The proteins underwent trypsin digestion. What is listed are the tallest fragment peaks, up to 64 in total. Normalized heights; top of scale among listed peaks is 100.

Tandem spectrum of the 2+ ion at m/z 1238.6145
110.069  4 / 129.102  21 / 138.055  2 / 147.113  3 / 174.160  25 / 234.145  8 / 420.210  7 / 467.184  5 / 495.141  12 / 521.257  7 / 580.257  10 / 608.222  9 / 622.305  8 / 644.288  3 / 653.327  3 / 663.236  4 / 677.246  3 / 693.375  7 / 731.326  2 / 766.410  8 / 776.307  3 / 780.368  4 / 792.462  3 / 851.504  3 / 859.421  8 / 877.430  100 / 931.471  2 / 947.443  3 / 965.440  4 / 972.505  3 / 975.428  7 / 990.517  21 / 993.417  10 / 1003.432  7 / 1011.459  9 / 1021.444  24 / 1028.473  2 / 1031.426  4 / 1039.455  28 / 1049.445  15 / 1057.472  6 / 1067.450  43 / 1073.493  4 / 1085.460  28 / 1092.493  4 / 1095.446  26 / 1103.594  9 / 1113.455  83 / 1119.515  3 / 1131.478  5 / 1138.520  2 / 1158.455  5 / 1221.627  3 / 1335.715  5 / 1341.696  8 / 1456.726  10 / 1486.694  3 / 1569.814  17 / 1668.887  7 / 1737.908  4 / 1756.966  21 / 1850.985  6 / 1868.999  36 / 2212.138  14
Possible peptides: {"IC[Trioxidation]DDILSVLDTHLIPSATTGESK": "very likely, 90%"}
Calculated mass: 2475.2051 Da
Error: +3.8 ppm
Backbone bonds with an ion: 16 of 22
Neutral mass: 2475.214 Da
Annotated peaks: 147.113 y1+, 234.145 y2+, 420.210 y4+, 521.257 y5+, 622.305 y6+, 780.368 y8+, 877.430 y9+, 990.517 y10+, 1103.594 y11+, 1341.696 y13+, 1456.726 y14+, 1569.814 y15+, 1668.887 y16+, 1868.999 y18+, 2212.138 y21+, 495.141 b4+, 608.222 b5+, 1486.694 b13+, 129.102 y1-H2O+, 859.421 y9-H2O+, 972.505 y10-H2O+, 1737.908 y17-H2O+, 1850.985 y18-H2O+, 110.069 immonium H